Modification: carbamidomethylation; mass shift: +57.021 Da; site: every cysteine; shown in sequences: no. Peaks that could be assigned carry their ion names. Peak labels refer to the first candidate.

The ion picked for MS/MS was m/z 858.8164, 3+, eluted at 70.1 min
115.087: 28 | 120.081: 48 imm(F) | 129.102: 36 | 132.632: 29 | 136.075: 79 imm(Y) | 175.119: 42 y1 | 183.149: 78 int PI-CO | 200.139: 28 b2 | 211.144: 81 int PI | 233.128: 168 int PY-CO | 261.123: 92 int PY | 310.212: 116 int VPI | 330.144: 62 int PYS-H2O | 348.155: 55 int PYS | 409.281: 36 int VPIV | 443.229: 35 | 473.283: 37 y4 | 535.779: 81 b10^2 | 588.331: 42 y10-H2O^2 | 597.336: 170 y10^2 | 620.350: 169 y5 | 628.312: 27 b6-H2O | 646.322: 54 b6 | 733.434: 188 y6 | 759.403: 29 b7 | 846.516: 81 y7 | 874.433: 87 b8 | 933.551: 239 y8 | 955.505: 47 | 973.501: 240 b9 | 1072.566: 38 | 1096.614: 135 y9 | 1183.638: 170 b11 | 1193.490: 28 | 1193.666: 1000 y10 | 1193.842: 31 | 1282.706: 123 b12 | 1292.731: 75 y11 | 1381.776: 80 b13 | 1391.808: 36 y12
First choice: AKDMTVLDVPIVVPYSILFNLAR
Conf.: confident, 99%
Modified residues: none
Calculated monoisotopic mass: 2573.4291 Da
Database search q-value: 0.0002
Protein: BnaAnng17910D protein (BnaAnng17910D, A0A078J5Y2)
Location: 84-106

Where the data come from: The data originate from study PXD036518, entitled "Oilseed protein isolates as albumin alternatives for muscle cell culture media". Alkaline extraction (pH 12.5), acid precipitation (pH 4.5), resolubilization at pH 7.2, 3 kDa ultrafiltration; DTT/IAA, S-trap trypsin digestion; nanoLC C18 100-min gradient, Orbitrap Exploris 480 DDA. Recorded for this sample: organism: Brassica napus; material: rapeseed protein isolate; extract: alkaline extraction, acid precipitation, soluble at pH 7.2, ultrafiltration 3 kDa. Digestion protease: trypsin. MS2 spectra: HCD, acquired on Orbitrap Exploris 480.